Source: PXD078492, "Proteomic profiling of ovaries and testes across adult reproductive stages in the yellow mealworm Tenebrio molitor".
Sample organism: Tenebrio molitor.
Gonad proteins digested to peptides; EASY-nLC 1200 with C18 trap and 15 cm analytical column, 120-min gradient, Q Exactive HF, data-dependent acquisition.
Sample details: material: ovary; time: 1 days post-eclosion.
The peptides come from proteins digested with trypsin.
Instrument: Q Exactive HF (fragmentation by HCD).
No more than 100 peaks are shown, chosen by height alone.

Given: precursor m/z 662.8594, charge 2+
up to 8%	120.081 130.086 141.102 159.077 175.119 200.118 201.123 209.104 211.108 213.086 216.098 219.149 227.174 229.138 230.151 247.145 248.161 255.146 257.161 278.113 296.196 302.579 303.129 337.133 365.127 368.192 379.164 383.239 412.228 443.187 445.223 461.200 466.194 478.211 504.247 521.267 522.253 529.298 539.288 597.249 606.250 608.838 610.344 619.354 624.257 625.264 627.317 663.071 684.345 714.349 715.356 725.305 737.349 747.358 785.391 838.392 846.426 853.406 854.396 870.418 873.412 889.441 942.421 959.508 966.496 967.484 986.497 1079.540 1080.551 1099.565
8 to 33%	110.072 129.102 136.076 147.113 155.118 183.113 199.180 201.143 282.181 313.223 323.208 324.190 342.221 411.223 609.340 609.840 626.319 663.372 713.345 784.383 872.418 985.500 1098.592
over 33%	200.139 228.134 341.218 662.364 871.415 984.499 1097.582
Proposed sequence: NLLISASSQYTK, confident, 99%
PTMs: none
Mass error: +0.6 ppm
Intensity explained: 74%
Bond coverage: 10 of 11
Organism: Tenebrio molitor
Measured neutral mass: 1323.704 Da
Order not fixed by the main ion series: N1-L2
Marked peaks: {"147.113": "y1", "248.161": "y2", "411.223": "y3", "539.288": "y4", "626.319": "y5", "713.345": "y6", "784.383": "y7", "871.415": "y8", "984.499": "y9", "1097.582": "y10", "228.134": "b2", "341.218": "b3", "129.102": "y1-H2O", "130.086": "y1-NH3", "230.151": "y2-H2O", "521.267": "y4-H2O", "522.253": "y4-NH3", "853.406": "y8-H2O", "854.396": "y8-NH3", "966.496": "y9-H2O", "211.108": "b2-NH3", "323.208": "b3-H2O", "324.190": "b3-NH3", "200.139": "a2", "313.223": "a3", "159.077": "int. SA", "183.113": "int. IS-H2O", "199.180": "int. LL-CO", "201.123": "int. IS", "216.098": "int. SQ", "227.174": "int. LL", "303.129": "int. SSQ", "466.194": "int. SSQY", "136.076": "immonium Y", "201.143": "a2 13C", "229.138": "b2 13C", "342.221": "b3 13C", "412.228": "y3 13C", "627.317": "y5 13C", "714.349": "y6 13C", "715.356": "y6 13C2", "785.391": "y7 13C", "872.418": "y8 13C", "985.500": "y9 13C", "986.497": "y9 13C2", "1098.592": "y10 13C"}